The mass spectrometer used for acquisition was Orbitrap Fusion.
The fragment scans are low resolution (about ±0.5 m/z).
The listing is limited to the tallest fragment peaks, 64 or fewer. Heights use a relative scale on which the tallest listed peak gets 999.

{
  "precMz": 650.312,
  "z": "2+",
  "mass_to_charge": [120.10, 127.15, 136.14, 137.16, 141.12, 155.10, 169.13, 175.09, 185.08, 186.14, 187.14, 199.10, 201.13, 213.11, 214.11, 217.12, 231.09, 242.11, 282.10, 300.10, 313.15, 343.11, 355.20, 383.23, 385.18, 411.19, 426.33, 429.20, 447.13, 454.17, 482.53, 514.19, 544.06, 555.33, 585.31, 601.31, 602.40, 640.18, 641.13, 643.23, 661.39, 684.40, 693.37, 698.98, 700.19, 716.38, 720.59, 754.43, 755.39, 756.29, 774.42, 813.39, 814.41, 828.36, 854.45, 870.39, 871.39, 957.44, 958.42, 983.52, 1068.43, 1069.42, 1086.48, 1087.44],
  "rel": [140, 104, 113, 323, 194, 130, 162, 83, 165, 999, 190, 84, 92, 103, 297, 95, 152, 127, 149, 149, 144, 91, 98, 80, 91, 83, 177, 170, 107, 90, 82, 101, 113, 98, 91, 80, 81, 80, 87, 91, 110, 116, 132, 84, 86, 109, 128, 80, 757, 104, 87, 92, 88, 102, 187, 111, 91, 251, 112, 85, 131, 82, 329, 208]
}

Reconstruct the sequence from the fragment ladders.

For the precursor at m/z 650.312 in charge state 2+, the neutral mass is 1298.609 Da.

The y series goes from the C-terminus, and its starting value is water plus a proton (19.018):
y 155.10: +136.08 = residues left unassigned
y 242.11: +87.01 = S
y 313.15: +71.04 = A
y 426.33: +113.18 = L/I
y 555.33: +129.00 = E
y 684.40: +129.07 = E
y 813.39: +128.99 = E
y 870.39: +57.00 = G
y 957.44: +87.05 = S
y 1086.48: +129.04 = E
From the end of the y ladder to the whole peptide (MH+): 213.14 = perhaps G + R, or N + V (order unknown)

b ladder as read from the N-terminus, with a proton (1.007) as the base:
b2 214.11: +213.10 = perhaps G + R, or N + V (order unknown)
b3 343.11: +129.00 = E

Together the steps give <gap 213.10>ESGEEELAS<gap 136.08>, with each open stretch written as its mass. L = Leu or Ile.

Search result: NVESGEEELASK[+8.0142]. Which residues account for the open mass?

213.10: NV, 213.111 by calculation
136.08: K[+8.0142], 136.109 by calculation
Total: 1298.608 Da calculated, 1298.609 Da from the precursor.

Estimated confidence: 99%
Assignments:
* 155.10 = y1
* 242.11 = y2
* 313.15 = y3
* 426.33 = y4
* 555.33 = y5
* 684.40 = y6
* 813.39 = y7
* 870.39 = y8
* 957.44 = y9
* 1086.48 = y10
* 214.11 = b2
* 343.11 = b3
* 137.16 = y1-H2O
* 1068.43 = y10-H2O
* 186.14 = a2
* 958.42 = y9 13C
* 1087.44 = y10 13C